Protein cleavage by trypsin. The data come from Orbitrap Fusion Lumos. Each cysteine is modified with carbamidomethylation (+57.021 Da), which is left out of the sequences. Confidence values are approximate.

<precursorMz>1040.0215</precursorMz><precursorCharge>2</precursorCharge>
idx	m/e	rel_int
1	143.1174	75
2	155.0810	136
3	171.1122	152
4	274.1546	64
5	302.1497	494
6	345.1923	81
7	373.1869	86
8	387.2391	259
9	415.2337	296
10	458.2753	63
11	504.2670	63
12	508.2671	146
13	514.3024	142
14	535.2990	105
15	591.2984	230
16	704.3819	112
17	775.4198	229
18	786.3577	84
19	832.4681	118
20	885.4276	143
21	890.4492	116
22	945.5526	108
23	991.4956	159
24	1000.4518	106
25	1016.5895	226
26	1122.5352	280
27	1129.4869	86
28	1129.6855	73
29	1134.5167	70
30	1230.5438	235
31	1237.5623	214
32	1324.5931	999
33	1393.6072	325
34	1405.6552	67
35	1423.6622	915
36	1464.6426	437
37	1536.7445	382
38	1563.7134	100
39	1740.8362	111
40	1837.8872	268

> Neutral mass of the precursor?
2078.028 Da, where the mass equals 2 times (m/z − 1.00728).

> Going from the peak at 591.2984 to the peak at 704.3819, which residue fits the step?
The interval measures 113.0835 and matches leucine or isoleucine (L/I), residue mass 113.0841.

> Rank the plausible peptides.
AVAPGFIVSDMTDALSDELK - very strong

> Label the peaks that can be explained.
143.1174 -> a(2) | 155.0810 -> int(PG) | 171.1122 -> b(2) | 302.1497 -> int(PGF) | 373.1869 -> int(APGF) | 415.2337 -> int(PGFI) | 504.2670 -> y(4) | 514.3024 -> int(PGFIV) | 591.2984 -> y(5) | 704.3819 -> y(6) | 775.4198 -> y(7) | 890.4492 -> y(8) | 991.4956 -> y(9) | 1122.5352 -> y(10) | 1237.5623 -> y(11) | 1324.5931 -> y(12) | 1405.6552 -> y(13)-18 | 1423.6622 -> y(13) | 1536.7445 -> y(14) | 1740.8362 -> y(16) | 1837.8872 -> y(17)

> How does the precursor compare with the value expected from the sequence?
With a calculated m/z of 1040.0194, the error comes to +2.1 ppm.

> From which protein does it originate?
3-oxoacyl-[acyl-carrier-protein] reductase FabG (fabG, P0A0H9), residues 181 to 200.

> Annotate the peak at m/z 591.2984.
The m/z 591.2984 peak is y(5), meaning the last 5 residues (SDELK), charge 1+.

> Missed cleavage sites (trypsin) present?
Zero.